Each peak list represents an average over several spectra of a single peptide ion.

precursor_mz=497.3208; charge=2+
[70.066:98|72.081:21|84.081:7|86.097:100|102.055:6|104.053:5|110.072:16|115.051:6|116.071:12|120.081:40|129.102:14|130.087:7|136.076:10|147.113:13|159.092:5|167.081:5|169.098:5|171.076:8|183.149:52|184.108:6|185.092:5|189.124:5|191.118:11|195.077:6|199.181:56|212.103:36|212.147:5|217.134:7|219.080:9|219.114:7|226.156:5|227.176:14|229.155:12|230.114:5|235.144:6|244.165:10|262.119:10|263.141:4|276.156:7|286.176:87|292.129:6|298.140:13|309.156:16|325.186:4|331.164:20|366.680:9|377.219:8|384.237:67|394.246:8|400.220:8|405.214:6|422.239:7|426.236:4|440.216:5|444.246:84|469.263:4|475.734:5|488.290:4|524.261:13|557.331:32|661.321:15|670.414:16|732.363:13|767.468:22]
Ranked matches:
1. LLPLIPAEK	99%
Formula: C48H84N10O12
Matched intensity: 50%
Organism: Escherichia coli
Order taken from the database: P6-A7
Assigned peaks: 70.066 Imm-P | 84.081 Imm-K-NH3 | 86.097 Imm-L/I | 102.055 Imm-E | 129.102 y1-H2O+ | 130.087 y1-NH3+ | 147.113 y1+ | 169.098 int PA | 199.181 a2+ | 227.176 b2+ | 276.156 y2+ | 298.140 int PAE | 384.237 y7++ | 426.236 y4-H2O+ | 444.246 y4+ | 557.331 y5+ | 670.414 y6+ | 767.468 y7+

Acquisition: The sample originates from Escherichia coli. Fragmentation = HCD.